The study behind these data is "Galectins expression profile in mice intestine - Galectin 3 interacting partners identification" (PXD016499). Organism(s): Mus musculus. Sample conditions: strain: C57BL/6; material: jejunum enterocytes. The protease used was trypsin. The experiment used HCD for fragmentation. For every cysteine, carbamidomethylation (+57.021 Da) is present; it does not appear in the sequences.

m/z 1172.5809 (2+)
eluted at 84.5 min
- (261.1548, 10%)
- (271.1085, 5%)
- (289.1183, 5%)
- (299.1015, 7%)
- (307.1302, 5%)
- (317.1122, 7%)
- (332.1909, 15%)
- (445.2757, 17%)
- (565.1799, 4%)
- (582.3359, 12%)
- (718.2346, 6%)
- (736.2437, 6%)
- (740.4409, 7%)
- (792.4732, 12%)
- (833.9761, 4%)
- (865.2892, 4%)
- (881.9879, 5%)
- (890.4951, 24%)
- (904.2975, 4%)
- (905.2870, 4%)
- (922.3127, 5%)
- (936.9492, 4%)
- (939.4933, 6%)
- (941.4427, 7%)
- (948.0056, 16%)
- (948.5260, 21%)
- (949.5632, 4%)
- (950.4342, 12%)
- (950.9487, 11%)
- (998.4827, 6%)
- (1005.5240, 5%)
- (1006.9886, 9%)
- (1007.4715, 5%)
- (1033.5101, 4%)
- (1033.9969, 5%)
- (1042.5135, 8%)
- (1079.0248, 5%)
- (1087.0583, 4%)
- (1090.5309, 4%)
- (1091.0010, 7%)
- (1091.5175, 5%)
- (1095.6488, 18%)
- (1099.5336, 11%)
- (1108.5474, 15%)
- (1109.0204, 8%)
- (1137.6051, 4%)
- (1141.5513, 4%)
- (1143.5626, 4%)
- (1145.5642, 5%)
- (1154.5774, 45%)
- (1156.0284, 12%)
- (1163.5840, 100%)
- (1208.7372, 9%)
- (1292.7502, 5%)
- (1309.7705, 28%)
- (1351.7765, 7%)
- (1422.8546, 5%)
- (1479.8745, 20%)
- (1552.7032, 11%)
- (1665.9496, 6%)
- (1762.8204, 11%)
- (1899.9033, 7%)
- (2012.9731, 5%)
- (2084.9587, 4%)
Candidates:
* [Acetyl]-EYDDNGEGITIFRPLHLANK	0.85
PTMs: acetylation on the N-terminus
Chemical formula: C104H158N28O34
Calculated monoisotopic mass: 2343.1495 Da
Precursor mass error: -1.0 ppm
Intensity explained: 72%
Bond coverage: 17 of 19
Protein: Protein disulfide-isomerase A3 (Pdia3, P27773)
Order not shown by the fragments: F12-R13, P14-L15
Matched peaks:
261.1548 y2
332.1909 y3
445.2757 y4
582.3359 y5
792.4732 y7
1095.6488 y9
1208.7372 y10
1309.7705 y11
1422.8546 y12
1479.8745 y13
740.4409 y13 2+
1665.9496 y15
890.4951 y16 2+
948.0056 y17 2+
1005.5240 y18 2+
1087.0583 y19 2+
565.1799 b4
736.2437 b6
865.2892 b7
922.3127 b8
1552.7032 b13
1762.8204 b15
1899.9033 b16
950.4342 b16 2+
2012.9731 b17
1006.9886 b17 2+
1042.5135 b18 2+
1099.5336 b19 2+
1292.7502 y11-NH3
881.9879 y16-NH3 2+
939.4933 y17-NH3 2+
317.1122 b2-H2O
718.2346 b6-H2O
904.2975 b8-H2O
905.2870 b8-NH3
941.4427 b16-H2O 2+
998.4827 b17-NH3 2+
1033.5101 b18-H2O 2+
1033.9969 b18-NH3 2+
1090.5309 b19-H2O 2+
1091.0010 b19-NH3 2+
307.1302 a2
1163.5840 precursor-H2O 2+